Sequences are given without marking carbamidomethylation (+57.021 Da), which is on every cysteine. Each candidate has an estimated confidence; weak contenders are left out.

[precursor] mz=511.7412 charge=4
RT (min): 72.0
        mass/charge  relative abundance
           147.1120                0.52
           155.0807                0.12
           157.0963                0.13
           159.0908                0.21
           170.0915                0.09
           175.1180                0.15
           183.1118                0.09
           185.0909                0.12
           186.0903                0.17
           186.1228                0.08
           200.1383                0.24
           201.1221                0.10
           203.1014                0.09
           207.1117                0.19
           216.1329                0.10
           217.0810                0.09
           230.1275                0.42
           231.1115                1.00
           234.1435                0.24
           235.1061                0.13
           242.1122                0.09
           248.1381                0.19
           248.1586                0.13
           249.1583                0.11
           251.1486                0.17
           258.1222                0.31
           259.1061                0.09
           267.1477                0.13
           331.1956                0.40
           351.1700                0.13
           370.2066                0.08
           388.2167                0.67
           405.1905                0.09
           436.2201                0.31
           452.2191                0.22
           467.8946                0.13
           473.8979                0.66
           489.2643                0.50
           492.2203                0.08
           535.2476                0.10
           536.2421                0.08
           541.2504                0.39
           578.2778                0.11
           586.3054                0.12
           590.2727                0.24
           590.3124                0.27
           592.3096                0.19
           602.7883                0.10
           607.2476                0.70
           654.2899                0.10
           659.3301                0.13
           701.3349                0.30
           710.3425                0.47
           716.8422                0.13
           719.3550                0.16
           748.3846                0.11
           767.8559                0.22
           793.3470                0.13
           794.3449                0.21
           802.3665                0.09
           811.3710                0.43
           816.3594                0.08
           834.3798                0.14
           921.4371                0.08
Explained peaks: y1 at 147.1120, int GP at 155.0807, y3-H2O++ at 157.0963, immonium W at 159.0908, int PS at 185.0909, int TT at 203.1014, int FS-CO at 207.1117, y2-H2O at 216.1329, y2 at 234.1435, int FS at 235.1061, int GPS at 242.1122, a2 at 248.1381, b2-H2O at 258.1222, b2-NH3 at 259.1061, y3 at 331.1956, y4-H2O at 370.2066, y4 at 388.2167, b3-H2O at 405.1905, y12+++ at 473.8979, y5 at 489.2643, b4-H2O at 492.2203, y14+++ at 541.2504, int WRDK at 586.3054, y15+++ at 590.2727, y6 at 590.3124, b5-H2O at 607.2476, b10-H2O++ at 654.2899, y12++ at 710.3425, y7 at 719.3550, y13++ at 767.8559, y14-H2O++ at 802.3665, y14++ at 811.3710, y8 at 834.3798
Match: QFFSDWRDKDETTGPSK - secure
Elemental formula: C90H130N24O31; Calculated monoisotopic mass: 2042.9334 Da; Explained intensity: 60%; Organism: Sparus aurata; Residues the ladder does not order: Q1-F2, W6-K9

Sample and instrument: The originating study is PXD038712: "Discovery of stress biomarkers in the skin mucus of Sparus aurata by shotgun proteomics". The sample was obtained from Sparus aurata. Protease: trypsin. Mass spectrometer: Q Exactive.